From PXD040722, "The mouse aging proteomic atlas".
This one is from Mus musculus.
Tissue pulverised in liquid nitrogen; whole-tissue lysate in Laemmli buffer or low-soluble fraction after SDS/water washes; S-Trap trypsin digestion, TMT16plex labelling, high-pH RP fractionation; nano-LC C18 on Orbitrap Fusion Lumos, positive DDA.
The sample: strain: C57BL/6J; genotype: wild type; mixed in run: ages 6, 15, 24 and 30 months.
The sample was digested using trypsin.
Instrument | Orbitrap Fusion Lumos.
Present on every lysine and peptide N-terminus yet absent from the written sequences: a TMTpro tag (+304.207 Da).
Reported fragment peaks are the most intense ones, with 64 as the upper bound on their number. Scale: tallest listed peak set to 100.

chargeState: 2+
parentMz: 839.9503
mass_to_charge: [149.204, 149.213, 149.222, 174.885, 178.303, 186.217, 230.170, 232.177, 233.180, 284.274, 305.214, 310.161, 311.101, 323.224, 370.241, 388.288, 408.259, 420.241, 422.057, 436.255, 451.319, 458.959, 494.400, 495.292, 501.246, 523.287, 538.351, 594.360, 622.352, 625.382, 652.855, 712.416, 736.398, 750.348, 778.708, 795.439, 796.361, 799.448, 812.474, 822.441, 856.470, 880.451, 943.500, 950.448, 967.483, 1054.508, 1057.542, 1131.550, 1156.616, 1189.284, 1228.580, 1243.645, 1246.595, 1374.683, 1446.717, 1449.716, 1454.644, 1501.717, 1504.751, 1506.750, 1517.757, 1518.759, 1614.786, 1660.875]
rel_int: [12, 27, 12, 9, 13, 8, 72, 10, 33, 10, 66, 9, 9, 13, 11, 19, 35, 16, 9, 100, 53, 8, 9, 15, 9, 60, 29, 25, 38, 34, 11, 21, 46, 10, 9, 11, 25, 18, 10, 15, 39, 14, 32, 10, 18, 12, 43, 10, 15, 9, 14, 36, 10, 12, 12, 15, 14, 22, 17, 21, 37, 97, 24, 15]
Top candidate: MSVNSGSSSSK (secure)
Modifications: only the fixed ones
Molecular formula: C56[13C]14H121N15[15N]4O25S
Precursor mass error: +0.5 ppm
Explained intensity: 51%
Bonds covered: 10 of 10
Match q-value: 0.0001
Protein match: Cohesin subunit SA-1 (Stag1, Q9D3E6)
Species: Mus musculus
Residues the ladder does not order: none
Fragment ions:
m/z 436.255: b1
m/z 305.214: cleaved tag
m/z 523.287: b2
m/z 451.319: y1
m/z 736.398: b4
m/z 1057.542: y8
m/z 856.470: y6
m/z 622.352: b3
m/z 1243.645: y10
m/z 408.259: a1
m/z 625.382: y3
m/z 943.500: y7
m/z 538.351: y2
m/z 594.360: a3
m/z 712.416: y4
m/z 799.448: y5
m/z 967.483: b7
m/z 1156.616: y9
m/z 495.292: a2
m/z 1228.580: b10
m/z 880.451: b6
m/z 1054.508: b8